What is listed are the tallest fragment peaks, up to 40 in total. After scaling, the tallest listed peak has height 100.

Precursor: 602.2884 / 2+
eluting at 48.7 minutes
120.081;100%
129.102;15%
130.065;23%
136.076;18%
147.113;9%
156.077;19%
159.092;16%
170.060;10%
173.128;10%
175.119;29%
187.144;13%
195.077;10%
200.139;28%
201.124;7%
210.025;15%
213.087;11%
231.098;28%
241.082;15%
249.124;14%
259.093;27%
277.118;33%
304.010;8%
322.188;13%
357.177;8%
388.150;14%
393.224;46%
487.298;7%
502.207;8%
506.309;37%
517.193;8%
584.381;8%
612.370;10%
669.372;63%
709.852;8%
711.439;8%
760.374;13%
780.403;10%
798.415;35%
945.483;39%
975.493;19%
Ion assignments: 175.12 (y1 +R) | 322.19 (y2 +F) | 393.22 (y3 +A) | 506.31 (y4 +I) | 669.37 (y5 +Y) | 798.42 (y6 +E) | 945.48 (y7 +F) | 259.09 (b2 +EE) | 780.40 (y6-H2O) | 241.08 (b2-H2O) | 388.15 (b3-H2O) | 517.19 (b4-H2O) | 231.10 (a2) | 249.12 (internal-EF-CO) | 277.12 (internal-EF) | 120.08 (F immonium) | 136.08 (Y immonium)
Candidate sequences: {"EEFEYIAFR": 0.99}
PTMs: none | Molecular formula: C57H78N12O17 | Calculated mass: 1202.5608 Da | Precursor error: +1.2 ppm | Intensity explained: 65% | Bond coverage: 7 of 8 | From protein: Endoplasmic reticulum junction formation protein lunapark (LNPK, Q9C0E8) | Position in protein: 289-297 | Neutral mass: 1202.562 Da

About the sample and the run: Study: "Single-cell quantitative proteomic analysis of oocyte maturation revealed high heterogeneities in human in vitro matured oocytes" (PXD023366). The origin of the sample is Homo sapiens. Sample details: material: oocyte (single cell); time: metaphase II; treatment: in vitro maturation. Enzyme used for proteolysis: trypsin. Acquisition details: instrument Q Exactive HF, fragmentation HCD.